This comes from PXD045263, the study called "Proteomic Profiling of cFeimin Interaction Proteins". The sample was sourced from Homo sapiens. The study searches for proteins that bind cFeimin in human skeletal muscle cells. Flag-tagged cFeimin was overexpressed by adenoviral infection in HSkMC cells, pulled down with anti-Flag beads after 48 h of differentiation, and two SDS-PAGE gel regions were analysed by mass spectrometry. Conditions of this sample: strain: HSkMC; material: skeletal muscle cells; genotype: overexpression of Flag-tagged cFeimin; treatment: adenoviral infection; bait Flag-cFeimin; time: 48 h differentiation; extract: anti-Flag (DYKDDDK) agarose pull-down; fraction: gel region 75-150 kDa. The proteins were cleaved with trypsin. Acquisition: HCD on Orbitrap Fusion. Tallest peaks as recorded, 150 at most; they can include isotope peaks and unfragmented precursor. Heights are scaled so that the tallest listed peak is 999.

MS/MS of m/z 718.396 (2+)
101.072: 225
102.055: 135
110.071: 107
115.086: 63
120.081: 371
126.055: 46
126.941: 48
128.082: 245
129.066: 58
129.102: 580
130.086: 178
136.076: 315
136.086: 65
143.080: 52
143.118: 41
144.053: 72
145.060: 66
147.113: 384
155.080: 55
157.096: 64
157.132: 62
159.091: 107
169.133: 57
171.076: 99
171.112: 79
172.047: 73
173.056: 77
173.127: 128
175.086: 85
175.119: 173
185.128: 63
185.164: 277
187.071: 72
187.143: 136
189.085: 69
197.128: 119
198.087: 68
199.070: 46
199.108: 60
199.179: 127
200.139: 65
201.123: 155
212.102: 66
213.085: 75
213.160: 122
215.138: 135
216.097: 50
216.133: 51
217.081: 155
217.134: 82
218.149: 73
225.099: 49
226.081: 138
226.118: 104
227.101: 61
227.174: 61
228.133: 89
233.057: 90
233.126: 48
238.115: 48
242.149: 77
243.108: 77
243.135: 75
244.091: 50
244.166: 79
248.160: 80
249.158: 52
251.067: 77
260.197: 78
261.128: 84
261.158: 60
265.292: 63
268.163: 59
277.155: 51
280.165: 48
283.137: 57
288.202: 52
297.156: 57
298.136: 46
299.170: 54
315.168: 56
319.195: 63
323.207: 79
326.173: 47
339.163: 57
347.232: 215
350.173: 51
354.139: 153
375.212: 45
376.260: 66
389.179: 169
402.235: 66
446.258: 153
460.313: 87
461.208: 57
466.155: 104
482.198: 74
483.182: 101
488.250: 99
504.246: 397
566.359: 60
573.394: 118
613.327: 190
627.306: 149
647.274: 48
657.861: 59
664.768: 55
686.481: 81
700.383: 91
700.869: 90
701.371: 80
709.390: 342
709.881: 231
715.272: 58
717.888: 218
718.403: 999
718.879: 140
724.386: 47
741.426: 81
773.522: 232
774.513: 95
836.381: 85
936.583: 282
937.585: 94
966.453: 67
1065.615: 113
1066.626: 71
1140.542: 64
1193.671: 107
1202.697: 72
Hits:
- QNQEYSLLLSIK (very high)
PTMs: none
Formula: C64H106N16O21
Calculated monoisotopic mass: 1434.7718 Da
Intensity explained: 30%
Cleavages seen: 10 of 11
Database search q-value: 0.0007
Source protein: Keratin, type I cytoskeletal 9 (KRT9, P35527)
Protein positions: 433-444
Peptide ends: one end was not made by the enzyme
Stretches of unproven order: Q1-N2
Peak assignments: 129.102 y1-H2O, 147.113 y1, 709.390 prec-H2O^2, 136.076 imm Y, 936.583 y8, 773.522 y7, 709.881 prec-NH3^2, 101.072 a1, 347.232 y3, 130.086 y1-NH3, 354.139 b3-NH3, 226.081 b2-NH3, 102.055 imm E, 573.394 y5, 1065.615 y9, 1193.671 y10, 483.182 b4-NH3, 937.585 y8 M+1, 460.313 y4, 686.481 y6, 260.197 y2, 243.108 b2, 482.198 b4-H2O, 1066.626 y9 M+1, 225.099 b2-H2O